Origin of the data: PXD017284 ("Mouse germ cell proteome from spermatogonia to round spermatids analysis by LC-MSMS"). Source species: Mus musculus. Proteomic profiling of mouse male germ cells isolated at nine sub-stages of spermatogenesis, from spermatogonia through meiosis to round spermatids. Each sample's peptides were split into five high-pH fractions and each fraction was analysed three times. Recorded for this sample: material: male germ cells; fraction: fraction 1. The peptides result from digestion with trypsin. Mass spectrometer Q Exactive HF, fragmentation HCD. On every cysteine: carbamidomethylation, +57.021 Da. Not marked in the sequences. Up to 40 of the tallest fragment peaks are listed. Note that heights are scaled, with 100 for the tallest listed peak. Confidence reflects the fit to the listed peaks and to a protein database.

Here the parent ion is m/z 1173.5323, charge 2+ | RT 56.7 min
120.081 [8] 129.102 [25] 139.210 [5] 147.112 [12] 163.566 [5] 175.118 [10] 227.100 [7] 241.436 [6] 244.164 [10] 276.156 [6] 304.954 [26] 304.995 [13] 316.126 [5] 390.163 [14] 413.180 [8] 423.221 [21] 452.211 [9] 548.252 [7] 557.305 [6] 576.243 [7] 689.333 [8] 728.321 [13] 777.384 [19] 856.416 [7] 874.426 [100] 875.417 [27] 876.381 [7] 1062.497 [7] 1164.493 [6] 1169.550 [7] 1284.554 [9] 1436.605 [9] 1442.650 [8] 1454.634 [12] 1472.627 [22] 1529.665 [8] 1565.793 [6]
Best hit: YPEWLQSHQDSTPPEQFEK, probability 99%
Mods: none; Elemental formula: C106H148N26O35; Precursor error: -4.3 ppm; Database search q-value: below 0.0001; Protein's organism: Mus musculus; Measured neutral mass: 2345.050 Da; Order not shown by the fragments: Y1-E3, H8-Q9, S11-T12, P14-Q16
Annotation: 874.426 y7, 129.102 y1-H2O, 1472.627 b12, 423.221 y3, 777.384 y6, 390.163 b3, 728.321 b12-NH3^2+, 1454.634 b12-H2O, 147.112 y1, 1284.554 b10, 452.211 internal PPEQ, 1529.665 y13, 689.333 b5, 120.081 immonium F, 1442.650 y12, 413.180 internal PEW, 1169.550 b9, 576.243 b4, 856.416 y7-H2O, 227.100 internal PE, 1062.497 y9, 276.156 y2, 316.126 internal EW